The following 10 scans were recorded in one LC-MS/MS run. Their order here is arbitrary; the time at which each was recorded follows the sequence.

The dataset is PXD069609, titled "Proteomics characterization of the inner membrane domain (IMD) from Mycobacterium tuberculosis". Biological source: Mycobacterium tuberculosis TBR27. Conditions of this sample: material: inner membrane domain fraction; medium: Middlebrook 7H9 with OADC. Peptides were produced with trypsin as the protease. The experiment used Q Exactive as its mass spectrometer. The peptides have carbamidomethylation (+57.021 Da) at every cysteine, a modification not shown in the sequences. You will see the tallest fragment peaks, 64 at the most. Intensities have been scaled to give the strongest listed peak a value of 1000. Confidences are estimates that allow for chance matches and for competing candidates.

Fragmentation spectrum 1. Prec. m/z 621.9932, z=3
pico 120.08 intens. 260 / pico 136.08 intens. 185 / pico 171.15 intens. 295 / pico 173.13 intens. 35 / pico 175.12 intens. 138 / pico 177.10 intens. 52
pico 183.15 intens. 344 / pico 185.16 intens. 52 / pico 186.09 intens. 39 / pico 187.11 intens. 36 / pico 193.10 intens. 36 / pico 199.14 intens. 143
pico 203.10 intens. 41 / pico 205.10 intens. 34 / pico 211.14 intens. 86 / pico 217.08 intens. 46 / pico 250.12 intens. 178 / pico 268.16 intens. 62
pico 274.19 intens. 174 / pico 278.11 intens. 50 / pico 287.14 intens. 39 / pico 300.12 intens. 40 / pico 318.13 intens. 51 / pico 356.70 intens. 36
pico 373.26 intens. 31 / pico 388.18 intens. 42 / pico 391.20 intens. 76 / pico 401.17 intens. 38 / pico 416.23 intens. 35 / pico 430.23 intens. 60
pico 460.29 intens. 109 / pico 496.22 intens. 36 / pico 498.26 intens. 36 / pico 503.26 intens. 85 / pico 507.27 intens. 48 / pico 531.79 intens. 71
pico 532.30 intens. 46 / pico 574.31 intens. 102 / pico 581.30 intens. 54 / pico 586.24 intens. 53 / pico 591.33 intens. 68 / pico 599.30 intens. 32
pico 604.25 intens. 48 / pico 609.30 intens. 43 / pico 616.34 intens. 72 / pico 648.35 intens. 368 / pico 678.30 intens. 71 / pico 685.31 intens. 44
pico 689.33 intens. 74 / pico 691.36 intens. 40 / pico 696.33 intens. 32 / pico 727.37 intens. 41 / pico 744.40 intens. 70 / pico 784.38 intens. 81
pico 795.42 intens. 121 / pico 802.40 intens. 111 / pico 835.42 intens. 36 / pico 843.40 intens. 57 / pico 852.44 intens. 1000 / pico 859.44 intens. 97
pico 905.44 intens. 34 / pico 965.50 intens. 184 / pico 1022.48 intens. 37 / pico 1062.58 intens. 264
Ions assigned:
120.08,F immonium
171.15,a2
175.12,y1
177.10,int. GF-CO
183.15,int. PI-CO
186.09,int. GQ
187.11,int. VS
199.14,b2
203.10,int. TT
205.10,int. GF
211.14,int. PI
217.08,int. SE
268.16,b3-H2O
274.19,y2
287.14,int. TGQ
300.12,int. SET-H2O
318.13,int. SET
373.26,y3
388.18,int. TTGQ
460.29,y4
498.26,b5-H2O
531.79,y10++
532.30,y10++ isotope
591.33,y5
599.30,b6-H2O
648.35,y6
784.38,b8-H2O
795.42,y7
802.40,b8
835.42,y8-NH3
852.44,y8
1062.58,y10
Best hit: VVSETTGQPIGFGMSVVR
How sure: secure
Runners-up: none
RT: 58.7 min

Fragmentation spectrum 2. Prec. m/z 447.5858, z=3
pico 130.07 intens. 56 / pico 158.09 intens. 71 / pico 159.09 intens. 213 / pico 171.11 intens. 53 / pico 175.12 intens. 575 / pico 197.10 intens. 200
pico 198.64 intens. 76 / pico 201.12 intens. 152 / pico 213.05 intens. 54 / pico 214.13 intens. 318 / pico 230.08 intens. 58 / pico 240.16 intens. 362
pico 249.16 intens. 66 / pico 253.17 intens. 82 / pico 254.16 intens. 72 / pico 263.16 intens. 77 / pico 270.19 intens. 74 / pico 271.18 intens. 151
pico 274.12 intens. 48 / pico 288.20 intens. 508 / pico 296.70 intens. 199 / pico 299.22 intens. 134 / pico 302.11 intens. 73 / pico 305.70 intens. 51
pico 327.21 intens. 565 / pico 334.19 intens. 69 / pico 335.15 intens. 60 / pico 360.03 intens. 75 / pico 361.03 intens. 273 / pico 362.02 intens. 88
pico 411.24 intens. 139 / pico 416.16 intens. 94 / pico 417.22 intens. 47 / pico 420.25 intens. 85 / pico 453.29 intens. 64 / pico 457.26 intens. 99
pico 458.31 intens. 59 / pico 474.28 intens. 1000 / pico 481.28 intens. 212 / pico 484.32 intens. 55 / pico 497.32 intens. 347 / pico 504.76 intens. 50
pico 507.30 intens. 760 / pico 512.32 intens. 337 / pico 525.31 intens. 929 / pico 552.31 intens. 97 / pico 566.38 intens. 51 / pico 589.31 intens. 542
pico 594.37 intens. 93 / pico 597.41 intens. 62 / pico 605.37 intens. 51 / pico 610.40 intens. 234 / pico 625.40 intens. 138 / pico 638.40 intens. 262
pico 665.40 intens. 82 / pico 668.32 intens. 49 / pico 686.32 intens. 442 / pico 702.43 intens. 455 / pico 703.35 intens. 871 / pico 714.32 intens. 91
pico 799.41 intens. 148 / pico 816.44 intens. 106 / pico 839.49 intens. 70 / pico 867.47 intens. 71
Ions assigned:
158.09,y1-NH3
159.09,W immonium
175.12,y1
197.10,b2-NH3
214.13,b2
230.08,int. ND
254.16,b5-H2O++
263.16,b5++
270.19,y2-H2O
271.18,y2-NH3
274.12,int. DW-CO
288.20,y2
299.22,a3
302.11,int. DW
327.21,b3
416.16,int. NDW
457.26,y3-NH3
474.28,y3
497.32,a5
507.30,b5-H2O
525.31,b5
589.31,y4
610.40,a6
638.40,b6
686.32,y5-NH3
703.35,y5
799.41,y6-NH3
816.44,y6
867.47,b8
Best hit: GRLPTLNDWLR
How sure: secure
Runners-up: none
RT: 63.9 min

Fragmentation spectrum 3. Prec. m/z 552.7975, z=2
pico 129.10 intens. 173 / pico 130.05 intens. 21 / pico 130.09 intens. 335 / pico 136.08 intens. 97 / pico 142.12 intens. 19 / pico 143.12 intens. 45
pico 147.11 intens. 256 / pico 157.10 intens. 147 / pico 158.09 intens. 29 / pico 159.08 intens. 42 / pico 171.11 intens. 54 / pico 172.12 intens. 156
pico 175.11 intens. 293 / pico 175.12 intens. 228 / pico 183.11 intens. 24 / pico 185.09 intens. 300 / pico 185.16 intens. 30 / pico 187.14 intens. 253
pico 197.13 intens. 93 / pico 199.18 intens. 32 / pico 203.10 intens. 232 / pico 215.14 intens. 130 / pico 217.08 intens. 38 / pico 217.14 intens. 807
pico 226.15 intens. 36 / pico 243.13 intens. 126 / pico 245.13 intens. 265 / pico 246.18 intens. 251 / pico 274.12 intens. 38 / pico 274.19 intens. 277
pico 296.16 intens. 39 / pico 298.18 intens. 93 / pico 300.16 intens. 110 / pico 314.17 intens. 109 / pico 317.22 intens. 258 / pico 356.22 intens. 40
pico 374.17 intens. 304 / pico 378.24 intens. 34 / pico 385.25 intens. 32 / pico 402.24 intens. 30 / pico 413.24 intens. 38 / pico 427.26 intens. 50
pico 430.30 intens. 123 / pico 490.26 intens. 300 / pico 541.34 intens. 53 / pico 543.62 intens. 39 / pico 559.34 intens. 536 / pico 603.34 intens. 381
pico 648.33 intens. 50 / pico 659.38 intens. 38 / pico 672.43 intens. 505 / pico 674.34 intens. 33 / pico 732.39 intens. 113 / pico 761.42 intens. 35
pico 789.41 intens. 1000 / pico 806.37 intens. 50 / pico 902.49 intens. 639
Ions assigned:
158.09,y1-NH3
175.11,a2
175.12,y1
185.09,b2-H2O
203.10,b2
274.19,y2
298.18,b3-H2O
300.16,int. LGE
413.24,int. LGEL
490.26,y4
603.34,y5
732.39,y6
789.41,y7
902.49,y8
Best hit: TTLGELSEVR
How sure: secure
Runners-up: none
RT: 45.8 min

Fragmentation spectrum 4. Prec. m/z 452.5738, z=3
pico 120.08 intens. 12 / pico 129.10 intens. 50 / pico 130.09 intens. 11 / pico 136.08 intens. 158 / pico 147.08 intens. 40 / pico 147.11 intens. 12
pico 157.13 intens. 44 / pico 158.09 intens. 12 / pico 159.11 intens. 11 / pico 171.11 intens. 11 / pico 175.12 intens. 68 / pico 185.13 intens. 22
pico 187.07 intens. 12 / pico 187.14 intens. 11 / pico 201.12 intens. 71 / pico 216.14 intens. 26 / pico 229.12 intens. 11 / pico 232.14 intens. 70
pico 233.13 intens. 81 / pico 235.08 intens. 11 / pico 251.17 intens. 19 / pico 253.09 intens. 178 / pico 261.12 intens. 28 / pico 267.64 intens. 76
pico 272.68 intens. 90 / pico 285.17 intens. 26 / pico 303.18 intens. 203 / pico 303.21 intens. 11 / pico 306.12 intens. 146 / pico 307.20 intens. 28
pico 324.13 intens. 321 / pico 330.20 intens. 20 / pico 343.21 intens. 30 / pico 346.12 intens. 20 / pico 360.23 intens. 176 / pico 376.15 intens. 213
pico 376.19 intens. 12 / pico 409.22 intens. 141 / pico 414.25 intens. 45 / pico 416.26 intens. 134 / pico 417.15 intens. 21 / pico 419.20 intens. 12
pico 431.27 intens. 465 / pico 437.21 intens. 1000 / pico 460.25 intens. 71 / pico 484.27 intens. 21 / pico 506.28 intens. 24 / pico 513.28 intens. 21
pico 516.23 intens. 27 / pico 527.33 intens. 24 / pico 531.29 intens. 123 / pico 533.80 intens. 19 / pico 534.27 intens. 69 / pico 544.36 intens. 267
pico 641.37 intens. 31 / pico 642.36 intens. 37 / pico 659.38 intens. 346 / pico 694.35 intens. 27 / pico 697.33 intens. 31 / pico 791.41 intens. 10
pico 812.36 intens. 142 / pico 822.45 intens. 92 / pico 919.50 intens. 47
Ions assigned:
129.10,y1-H2O
130.09,y1-NH3
136.08,Y immonium
147.11,y1
157.13,int. AL-CO
185.13,int. AL
187.07,int. DA
201.12,int. DL-CO
216.14,y4++
229.12,int. DL
233.13,int. PY-CO
235.08,b2-H2O
253.09,b2
261.12,int. PY
267.64,b5++
272.68,y5++
285.17,int. AGR
303.21,y2
306.12,b3-H2O
324.13,b3
330.20,y6++
343.21,y3-NH3
360.23,y3
376.15,int. PYD
409.22,a4
414.25,y4-NH3
419.20,b4-H2O
431.27,y4
437.21,b4
460.25,y8++
527.33,y5-NH3
534.27,b5
544.36,y5
641.37,y6-H2O
642.36,y6-NH3
659.38,y6
697.33,b6
812.36,b7
822.45,y7
919.50,y8
Best hit: HDALPYDLAGRK
How sure: secure
Runners-up: none
RT: 38.2 min

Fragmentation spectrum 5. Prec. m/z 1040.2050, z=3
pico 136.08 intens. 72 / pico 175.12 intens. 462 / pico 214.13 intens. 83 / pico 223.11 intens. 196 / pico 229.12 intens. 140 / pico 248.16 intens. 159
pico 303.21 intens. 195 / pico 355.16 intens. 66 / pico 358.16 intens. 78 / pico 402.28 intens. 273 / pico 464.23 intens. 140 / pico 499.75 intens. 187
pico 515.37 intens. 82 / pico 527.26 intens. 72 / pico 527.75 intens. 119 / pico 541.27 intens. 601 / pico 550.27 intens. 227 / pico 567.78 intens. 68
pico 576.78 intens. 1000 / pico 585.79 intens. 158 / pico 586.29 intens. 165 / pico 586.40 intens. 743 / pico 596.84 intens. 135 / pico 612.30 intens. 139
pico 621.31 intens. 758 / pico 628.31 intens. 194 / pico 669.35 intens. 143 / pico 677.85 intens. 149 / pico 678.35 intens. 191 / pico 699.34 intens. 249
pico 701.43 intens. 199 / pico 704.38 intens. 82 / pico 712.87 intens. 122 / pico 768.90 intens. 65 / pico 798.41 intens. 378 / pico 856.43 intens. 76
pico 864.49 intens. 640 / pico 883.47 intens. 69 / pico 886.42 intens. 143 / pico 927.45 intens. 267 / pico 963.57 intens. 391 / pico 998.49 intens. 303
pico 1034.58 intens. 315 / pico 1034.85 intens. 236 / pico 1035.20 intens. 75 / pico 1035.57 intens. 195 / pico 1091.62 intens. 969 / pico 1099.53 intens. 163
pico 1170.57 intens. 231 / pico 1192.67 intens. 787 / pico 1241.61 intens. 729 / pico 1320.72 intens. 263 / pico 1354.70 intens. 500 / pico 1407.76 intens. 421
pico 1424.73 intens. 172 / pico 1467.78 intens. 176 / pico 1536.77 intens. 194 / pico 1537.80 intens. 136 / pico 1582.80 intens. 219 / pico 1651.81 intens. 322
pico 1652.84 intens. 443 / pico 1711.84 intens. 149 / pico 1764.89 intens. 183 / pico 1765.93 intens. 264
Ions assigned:
136.08,Y immonium
175.12,y1
214.13,b2
229.12,int. VE
303.21,y2
358.16,int. LDE
402.28,y3
464.23,b9++
499.75,b10++
515.37,y4
541.27,b11-H2O++
550.27,b11++
576.78,b12-H2O++
585.79,b12++
586.29,b12++ isotope
586.40,y5
596.84,y11++
612.30,b13-H2O++
621.31,b13++
628.31,b6
677.85,b14++
678.35,b14++ isotope
699.34,b7
701.43,y6
704.38,y13++
768.90,y14++
798.41,b8
856.43,b17++
864.49,y7
927.45,b9
963.57,y8
998.49,b10
1034.58,y9
1035.57,y9 isotope
1091.62,y10
1099.53,b11
1170.57,b12
1192.67,y11
1241.61,b13
1320.72,y12
1354.70,b14
1407.76,y13
1467.78,b15
1536.77,y14
1582.80,b16
1651.81,y15
1652.84,y15 isotope
1711.84,b17
1764.89,y16
1765.93,y16 isotope
Best hit: GRPTSEAVEATAAILDESQTGAVYDAIVKR
How sure: secure
Runners-up: none
RT: 72.2 min

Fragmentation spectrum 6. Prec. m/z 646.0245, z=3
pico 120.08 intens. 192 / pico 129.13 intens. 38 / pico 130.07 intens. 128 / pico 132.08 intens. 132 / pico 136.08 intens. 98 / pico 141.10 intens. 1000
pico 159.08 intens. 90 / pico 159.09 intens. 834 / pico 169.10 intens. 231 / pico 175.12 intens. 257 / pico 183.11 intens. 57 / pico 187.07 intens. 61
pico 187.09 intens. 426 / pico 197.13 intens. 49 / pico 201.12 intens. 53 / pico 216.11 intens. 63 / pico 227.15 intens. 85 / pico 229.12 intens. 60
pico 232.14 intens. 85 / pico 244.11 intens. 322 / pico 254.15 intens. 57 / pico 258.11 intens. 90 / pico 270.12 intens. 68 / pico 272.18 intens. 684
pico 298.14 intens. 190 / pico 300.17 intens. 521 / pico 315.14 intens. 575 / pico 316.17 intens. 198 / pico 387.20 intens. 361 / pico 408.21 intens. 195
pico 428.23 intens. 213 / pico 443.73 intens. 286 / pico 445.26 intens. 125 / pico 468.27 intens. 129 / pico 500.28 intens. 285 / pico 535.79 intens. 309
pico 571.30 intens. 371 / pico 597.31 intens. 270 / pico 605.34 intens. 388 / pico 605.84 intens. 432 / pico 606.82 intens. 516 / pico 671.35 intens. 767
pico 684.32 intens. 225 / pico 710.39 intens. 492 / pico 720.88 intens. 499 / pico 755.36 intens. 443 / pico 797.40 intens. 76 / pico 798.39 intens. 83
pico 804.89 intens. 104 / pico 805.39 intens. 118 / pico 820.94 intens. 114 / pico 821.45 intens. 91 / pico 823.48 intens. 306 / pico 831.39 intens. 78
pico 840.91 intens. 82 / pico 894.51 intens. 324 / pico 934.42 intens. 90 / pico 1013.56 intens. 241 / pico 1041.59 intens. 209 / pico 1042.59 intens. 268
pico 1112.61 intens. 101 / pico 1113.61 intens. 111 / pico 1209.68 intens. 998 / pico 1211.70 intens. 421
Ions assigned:
120.08,F immonium
159.09,W immonium
175.12,y1
232.14,y2
272.18,a2
300.17,b2
315.14,int. WAG
316.17,int. PAF
387.20,int. PAFA
428.23,b4
468.27,y4
597.31,y5
605.34,y11++
605.84,y11++ isotope
710.39,y6
823.48,y7
894.51,y8
1041.59,y9
1042.59,y9 isotope
1112.61,y10
1113.61,y10 isotope
1209.68,y11
Best hit: LWAGWLPAFAILEHVGR
How sure: secure
Runners-up: none
RT: 96.1 min

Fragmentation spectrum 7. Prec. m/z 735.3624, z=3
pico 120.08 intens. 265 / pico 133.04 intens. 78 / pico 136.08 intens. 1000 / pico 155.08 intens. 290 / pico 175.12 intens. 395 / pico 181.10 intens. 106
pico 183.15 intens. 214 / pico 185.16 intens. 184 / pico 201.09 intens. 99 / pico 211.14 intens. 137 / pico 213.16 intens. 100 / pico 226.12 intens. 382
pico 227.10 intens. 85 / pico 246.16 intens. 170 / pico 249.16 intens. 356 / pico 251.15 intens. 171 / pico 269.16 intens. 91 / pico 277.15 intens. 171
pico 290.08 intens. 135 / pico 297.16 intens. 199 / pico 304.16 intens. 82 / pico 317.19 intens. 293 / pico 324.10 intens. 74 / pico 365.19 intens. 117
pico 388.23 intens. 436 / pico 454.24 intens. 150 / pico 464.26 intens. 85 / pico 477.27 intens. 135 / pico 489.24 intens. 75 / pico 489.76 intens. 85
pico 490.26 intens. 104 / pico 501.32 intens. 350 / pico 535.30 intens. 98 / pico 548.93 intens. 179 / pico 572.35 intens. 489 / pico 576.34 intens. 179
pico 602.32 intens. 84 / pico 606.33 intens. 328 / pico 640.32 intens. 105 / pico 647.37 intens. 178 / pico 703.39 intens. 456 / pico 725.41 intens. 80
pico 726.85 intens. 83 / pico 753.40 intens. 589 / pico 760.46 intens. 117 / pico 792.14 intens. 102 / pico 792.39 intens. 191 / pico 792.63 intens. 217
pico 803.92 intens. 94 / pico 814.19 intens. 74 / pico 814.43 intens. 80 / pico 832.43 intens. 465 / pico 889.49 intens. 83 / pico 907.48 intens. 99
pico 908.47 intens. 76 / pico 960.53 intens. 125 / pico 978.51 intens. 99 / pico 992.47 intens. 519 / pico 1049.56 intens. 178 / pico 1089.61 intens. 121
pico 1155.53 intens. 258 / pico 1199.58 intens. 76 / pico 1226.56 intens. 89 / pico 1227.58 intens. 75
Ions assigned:
120.08,F immonium
133.04,C(cam) immonium
136.08,Y immonium
155.08,int. PG
175.12,y1
226.12,int. PGA
246.16,y2
251.15,b2
290.08,int. CE
297.16,int. PGAA
317.19,y3
324.10,int. YC
365.19,b3
388.23,y4
454.24,b9++
464.26,b4
489.76,b10++
490.26,b10++ isotope
501.32,y5
535.30,b5
572.35,y6
606.33,b6
703.39,y7
725.41,a7
753.40,b7
814.43,y8-H2O
832.43,y8
907.48,b9
978.51,b10
992.47,y9
1049.56,b11
1155.53,y10
1226.56,y11
1227.58,y11 isotope
Best hit: IHNVAAFPGAAYCEMALAAAR
How sure: secure
Runners-up: none
RT: 64.9 min

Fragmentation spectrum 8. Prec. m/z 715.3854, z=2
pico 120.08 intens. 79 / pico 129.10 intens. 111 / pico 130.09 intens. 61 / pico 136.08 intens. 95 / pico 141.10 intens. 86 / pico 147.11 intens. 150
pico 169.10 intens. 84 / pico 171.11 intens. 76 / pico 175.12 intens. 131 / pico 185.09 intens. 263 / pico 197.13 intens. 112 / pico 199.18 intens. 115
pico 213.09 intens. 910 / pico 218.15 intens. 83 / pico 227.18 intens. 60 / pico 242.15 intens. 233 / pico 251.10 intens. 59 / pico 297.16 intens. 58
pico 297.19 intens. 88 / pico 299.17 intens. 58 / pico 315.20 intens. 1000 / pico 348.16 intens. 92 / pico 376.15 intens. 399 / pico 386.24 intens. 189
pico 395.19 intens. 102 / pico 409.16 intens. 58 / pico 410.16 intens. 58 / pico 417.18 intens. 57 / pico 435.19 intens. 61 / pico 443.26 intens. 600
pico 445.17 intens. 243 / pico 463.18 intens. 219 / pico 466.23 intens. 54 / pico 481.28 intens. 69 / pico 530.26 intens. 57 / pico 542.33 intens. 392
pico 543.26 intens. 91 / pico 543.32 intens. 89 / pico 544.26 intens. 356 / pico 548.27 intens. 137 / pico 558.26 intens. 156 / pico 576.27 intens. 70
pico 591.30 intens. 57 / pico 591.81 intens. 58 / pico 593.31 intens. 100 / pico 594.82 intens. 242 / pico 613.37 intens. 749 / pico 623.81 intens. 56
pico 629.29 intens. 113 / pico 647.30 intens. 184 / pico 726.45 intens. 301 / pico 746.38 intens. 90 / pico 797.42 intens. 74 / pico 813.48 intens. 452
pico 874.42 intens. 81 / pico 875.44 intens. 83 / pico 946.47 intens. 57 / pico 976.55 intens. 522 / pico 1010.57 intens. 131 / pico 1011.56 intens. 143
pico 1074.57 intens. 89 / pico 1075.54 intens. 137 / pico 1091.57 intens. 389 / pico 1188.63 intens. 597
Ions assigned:
129.10,y1-H2O
130.09,y1-NH3
136.08,Y immonium
141.10,int. AP-CO
147.11,y1
169.10,int. AP
171.11,int. AV
185.09,int. PD-CO
213.09,int. PD
218.15,y2
242.15,b3
251.10,int. YS
297.16,int. GAPA
297.19,y3-H2O
299.17,int. AVGA
315.20,y3
376.15,int. PDY
386.24,y4
443.26,y5
463.18,int. PDYS
542.33,y6
543.32,y6 isotope
576.27,int. PDYSI
594.82,y12++
613.37,y7
647.30,int. PDYSIA
726.45,y8
813.48,y9
976.55,y10
1091.57,y11
1188.63,y12
Best hit: GAIPDYSIAVGAPAK
How sure: secure
Runners-up: none
RT: 51.1 min

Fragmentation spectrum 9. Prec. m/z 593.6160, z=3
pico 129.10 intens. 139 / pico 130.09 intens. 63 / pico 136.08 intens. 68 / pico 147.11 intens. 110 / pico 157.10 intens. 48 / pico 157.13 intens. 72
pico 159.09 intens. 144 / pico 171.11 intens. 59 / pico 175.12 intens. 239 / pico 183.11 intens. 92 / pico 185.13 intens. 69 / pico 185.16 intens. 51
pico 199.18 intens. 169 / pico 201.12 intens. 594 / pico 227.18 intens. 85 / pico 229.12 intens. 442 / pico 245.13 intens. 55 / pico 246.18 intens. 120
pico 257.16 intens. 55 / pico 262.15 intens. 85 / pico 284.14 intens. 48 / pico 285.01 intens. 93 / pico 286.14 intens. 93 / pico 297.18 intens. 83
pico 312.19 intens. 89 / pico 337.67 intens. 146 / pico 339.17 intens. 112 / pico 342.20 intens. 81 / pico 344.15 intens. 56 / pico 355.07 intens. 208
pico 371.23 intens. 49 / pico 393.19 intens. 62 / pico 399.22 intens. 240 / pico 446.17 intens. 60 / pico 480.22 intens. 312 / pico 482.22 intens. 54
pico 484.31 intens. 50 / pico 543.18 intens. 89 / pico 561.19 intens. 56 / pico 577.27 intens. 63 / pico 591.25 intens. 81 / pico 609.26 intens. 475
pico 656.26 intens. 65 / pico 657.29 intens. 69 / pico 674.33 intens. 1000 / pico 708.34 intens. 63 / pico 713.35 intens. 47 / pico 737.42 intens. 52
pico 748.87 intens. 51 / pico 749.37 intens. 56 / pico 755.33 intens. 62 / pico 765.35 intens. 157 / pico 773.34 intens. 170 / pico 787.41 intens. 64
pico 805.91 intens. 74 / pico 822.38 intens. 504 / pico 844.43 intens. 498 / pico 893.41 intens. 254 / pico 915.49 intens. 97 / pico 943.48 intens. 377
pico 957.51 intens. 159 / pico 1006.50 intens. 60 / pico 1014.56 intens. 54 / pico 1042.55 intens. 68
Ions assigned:
159.09,W immonium
175.12,y1
245.13,y2-NH3
262.15,y2
286.14,int. GVE
344.15,int. DDL
393.19,y3
446.17,b4
480.22,y4
543.18,b5-H2O
561.19,b5
591.25,y5-H2O
609.26,y5
656.26,b6-H2O
708.34,y6
755.33,b7-H2O
765.35,y7
773.34,b7
822.38,y8
893.41,y9
1006.50,y10
Best hit: SGWDDLVLAGGVESMSR
How sure: secure
Runners-up: none
RT: 71.6 min

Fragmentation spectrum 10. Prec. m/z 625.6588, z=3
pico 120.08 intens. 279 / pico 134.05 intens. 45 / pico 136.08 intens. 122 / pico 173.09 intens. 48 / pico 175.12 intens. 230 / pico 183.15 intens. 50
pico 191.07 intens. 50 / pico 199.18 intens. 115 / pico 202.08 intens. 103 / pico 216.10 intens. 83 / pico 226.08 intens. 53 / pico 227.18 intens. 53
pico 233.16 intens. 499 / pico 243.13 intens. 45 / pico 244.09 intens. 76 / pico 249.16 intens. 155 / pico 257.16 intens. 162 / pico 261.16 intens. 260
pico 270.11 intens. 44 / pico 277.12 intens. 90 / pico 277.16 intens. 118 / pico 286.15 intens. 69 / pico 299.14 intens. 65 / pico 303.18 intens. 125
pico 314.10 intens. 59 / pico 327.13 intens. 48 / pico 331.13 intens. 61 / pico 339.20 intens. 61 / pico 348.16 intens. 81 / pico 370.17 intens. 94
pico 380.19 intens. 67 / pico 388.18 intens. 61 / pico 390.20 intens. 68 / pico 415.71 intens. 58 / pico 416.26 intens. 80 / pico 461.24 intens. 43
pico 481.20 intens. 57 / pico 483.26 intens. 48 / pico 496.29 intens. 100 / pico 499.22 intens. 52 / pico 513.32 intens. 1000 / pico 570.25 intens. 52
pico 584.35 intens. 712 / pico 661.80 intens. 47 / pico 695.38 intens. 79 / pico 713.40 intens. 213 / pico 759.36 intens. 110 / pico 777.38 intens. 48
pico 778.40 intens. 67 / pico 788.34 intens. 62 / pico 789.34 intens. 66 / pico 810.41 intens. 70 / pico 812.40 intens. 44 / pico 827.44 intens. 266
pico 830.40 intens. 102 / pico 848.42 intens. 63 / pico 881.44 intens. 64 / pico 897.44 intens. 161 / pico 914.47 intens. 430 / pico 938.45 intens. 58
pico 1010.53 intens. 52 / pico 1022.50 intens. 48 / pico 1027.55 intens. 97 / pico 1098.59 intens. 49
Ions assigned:
120.08,F immonium
173.09,int. AT
175.12,y1
202.08,int. SN
216.10,int. ASG
226.08,int. NE-H2O
233.16,a2
244.09,int. NE
257.16,y4++
261.16,b2
277.12,int. FE
286.15,y2-NH3
303.18,y2
331.13,int. SNE
339.20,int. PIQ
348.16,int. FEA
390.20,b3
416.26,y3
461.24,b4
496.29,y4-NH3
513.32,y4
584.35,y5
695.38,y6-H2O
713.40,y6
759.36,b8-H2O
777.38,b8
810.41,y7-NH3
827.44,y7
830.40,b9-H2O
848.42,b9
881.44,y17++
897.44,y8-NH3
914.47,y8
1010.53,y9-NH3
1027.55,y9
1098.59,y10
Best hit: LFEASGATALSNEAPIQR
How sure: secure
Runners-up: none
RT: 52.0 min